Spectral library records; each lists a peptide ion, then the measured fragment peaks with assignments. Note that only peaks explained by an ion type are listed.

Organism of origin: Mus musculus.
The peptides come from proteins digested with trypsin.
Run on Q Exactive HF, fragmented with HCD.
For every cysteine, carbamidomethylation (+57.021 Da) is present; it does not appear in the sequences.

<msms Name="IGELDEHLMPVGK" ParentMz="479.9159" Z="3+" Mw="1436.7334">
<Mz>129.102 130.086 143.118 147.113 171.113 186.123 187.107 204.134 254.149 272.163 300.156 303.202 380.194 382.136 382.189 400.255 495.220 513.258 531.295 569.795 644.379 662.833 766.370 781.435 794.364 1025.503</Mz>
<rel_int>90 45 17 59 19 19 13 100 5 6 14 12 15 6 5 86 21 5 30 11 21 17 11 12 38 11</rel_int>
<label>"y1-18" "y1-17" "a2" "y1" "b2" "y2-18" "y2-17" "y2" "int PVG" "a3" "b3" "y3" "int EHL" "int DEH" "int HLM" "y4" "int LDEH" "y9^2" "y5" "y10^2" "y6" "y12^2" "a7" "y7" "b7" "y9"</label>
</msms>
Certainty: 0.99

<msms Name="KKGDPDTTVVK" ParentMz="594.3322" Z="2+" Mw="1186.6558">
<Mz>129.102 130.086 147.112 228.169 246.181 257.196 296.122 301.148 314.132 345.249 413.206 429.247 466.240 530.286 547.340 613.317 641.321 759.421 825.409 843.420 924.463 931.469 942.489 1041.557 1059.557</Mz>
<rel_int>100 26 42 3 21 9 2 7 8 3 3 18 11 7 7 3 2 38 4 11 2 26 18 11 8</rel_int>
<label>"y1-18" "y1-17" "y1" "y2-18" "y2" "b2" "int PDT-18" "int KGD" "int PDT" "y3" "b8-18^2" "b4" "y9^2" "y10^2" "y5" "int PDTTVV" "b6" "y7" "b8-18" "b8" "b9-18" "y9" "b9" "b10" "y10"</label>
</msms>
Certainty: 0.99

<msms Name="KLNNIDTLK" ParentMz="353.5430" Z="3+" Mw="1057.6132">
<Mz>129.102 130.086 147.112 214.191 224.174 225.158 230.128 242.184 260.196 338.217 339.200 356.229 361.243 453.243 458.259 459.243 470.270 476.269</Mz>
<rel_int>100 58 81 2 14 3 13 12 33 10 13 15 24 79 15 3 29 61</rel_int>
<label>"y1-18" "y1-17" "y1" "a2" "b2-18" "b2-17" "y4-17^2" "b2" "y2" "b3-18" "b3-17" "b3" "y3" "b4-17" "y4-18" "y4-17" "b4" "y4"</label>
</msms>
Certainty: 0.99